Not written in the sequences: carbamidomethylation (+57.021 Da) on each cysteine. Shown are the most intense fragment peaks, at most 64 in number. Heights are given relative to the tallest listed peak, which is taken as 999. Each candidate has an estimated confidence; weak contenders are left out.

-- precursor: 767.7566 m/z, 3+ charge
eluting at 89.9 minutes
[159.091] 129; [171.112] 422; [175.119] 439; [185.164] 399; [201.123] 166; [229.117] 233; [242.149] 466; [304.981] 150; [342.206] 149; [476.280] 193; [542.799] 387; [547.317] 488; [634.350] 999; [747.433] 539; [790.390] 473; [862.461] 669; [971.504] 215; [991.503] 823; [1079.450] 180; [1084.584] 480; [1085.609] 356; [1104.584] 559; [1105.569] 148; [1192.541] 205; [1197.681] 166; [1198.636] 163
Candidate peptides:
- KDLKEEIDLILEDISALSTR | high
Mods: none | Chemical formula: C100H173N25O36 | Calculated monoisotopic mass: 2300.2475 Da | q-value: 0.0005 | Protein: Fibrinogen C-terminal domain-containing protein (DPMN_184621, A0A9D4DKE4) | Residues: 23-42 | Precursor neutral mass: 2300.248 Da | Stretches of unproven order: K1-D8, L17-T19
Peak assignments:
m/z 175.119: y1
m/z 476.280: y4
m/z 547.317: y5
m/z 634.350: y6
m/z 747.433: y7
m/z 862.461: y8
m/z 991.503: y9
m/z 1104.584: y10
m/z 971.504: b8
m/z 1084.584: b9
m/z 542.799: b9²⁺
m/z 1197.681: b10
m/z 201.123: int(IS)
m/z 229.117: int(DL)

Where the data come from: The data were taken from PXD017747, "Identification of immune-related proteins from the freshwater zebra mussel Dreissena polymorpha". Sample origin: Dreissena polymorpha. Digestion protease: trypsin. Instrument = Q Exactive HF.